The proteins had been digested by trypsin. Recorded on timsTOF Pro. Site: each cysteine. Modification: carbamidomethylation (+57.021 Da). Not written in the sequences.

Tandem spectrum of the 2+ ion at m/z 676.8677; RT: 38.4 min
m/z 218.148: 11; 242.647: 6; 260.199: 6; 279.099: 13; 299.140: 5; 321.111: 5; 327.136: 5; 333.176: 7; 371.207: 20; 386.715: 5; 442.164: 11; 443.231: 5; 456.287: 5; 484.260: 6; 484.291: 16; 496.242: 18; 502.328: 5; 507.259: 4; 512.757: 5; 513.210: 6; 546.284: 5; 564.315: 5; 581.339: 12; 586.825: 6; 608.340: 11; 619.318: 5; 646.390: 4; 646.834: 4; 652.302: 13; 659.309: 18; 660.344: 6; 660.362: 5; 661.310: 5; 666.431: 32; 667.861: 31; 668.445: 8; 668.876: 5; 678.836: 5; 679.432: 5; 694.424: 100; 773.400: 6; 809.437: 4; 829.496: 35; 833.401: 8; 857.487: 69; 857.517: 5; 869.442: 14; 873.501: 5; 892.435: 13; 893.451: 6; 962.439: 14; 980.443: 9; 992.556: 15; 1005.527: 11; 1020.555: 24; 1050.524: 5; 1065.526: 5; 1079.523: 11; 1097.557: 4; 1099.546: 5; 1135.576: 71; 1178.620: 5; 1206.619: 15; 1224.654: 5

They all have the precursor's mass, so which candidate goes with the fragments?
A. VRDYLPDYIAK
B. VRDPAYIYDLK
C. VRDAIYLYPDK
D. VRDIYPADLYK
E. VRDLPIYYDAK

E fits best. Count of matched b and y ions: 5 for A, 5 for B, 3 for C, 5 for D and 14 for E.

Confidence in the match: 99%
Interpreted peaks:
694.42 → b6
1135.58 → b9
857.49 → b7
829.50 → a7
666.43 → a6
667.86 → prec-18(2+)
1020.56 → b8
371.21 → b3
496.24 → y4
659.31 → y5
484.29 → b4
992.56 → a8
1206.62 → b10
869.44 → y7
652.30 → internal PIYYD
279.10 → internal YD
581.34 → b5
1079.52 → y9-18
218.15 → y2
442.16 → internal YYD
333.18 → y3
327.14 → internal YY
299.14 → internal YY-28
564.32 → b5-17
1178.62 → a10
1097.56 → y9